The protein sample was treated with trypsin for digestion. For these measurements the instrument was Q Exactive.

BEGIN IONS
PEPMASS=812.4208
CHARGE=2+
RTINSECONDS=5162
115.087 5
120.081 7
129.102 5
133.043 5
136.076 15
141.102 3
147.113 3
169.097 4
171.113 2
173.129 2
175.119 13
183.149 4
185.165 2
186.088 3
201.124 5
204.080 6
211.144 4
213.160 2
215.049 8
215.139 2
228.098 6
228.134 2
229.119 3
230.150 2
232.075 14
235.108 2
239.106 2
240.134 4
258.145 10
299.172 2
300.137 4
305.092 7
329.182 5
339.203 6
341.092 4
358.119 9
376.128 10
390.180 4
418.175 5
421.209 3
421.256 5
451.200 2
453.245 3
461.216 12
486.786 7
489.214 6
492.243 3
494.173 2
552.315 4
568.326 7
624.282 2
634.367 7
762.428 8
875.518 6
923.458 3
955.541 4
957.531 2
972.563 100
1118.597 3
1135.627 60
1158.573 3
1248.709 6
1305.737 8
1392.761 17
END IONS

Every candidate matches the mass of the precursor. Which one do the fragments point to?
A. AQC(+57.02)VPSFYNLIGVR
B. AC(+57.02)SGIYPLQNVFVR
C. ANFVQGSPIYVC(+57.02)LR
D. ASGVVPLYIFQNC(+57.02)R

AC(+57.02)SGIYPLQNVFVR, candidate B.

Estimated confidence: 0.99
Ion assignments: 120.081 is imm F; 133.043 is imm C(cam); 136.076 is imm Y; 171.113 is internal GI; 175.119 is y1+; 183.149 is internal PL-CO; 204.080 is a2+; 211.144 is internal PL; 232.075 is b2+; 240.134 is internal SGI-H2O; 258.145 is internal SGI; 305.092 is internal C(+57.02)SG; 339.203 is internal PLQ; 358.119 is b4-H2O+; 376.128 is b4+; 418.175 is internal C(+57.02)SGI; 421.209 is internal SGIY; 421.256 is y3+; 453.245 is internal PLQN; 461.216 is a5+; 486.786 is y8++; 489.214 is b5+; 552.315 is internal PLQNV; 634.367 is y5+; 762.428 is y6+; 875.518 is y7+; 955.541 is y8-NH3+; 972.563 is y8+; 1118.597 is y9-NH3+; 1135.627 is y9+; 1248.709 is y10+; 1305.737 is y11+; 1392.761 is y12+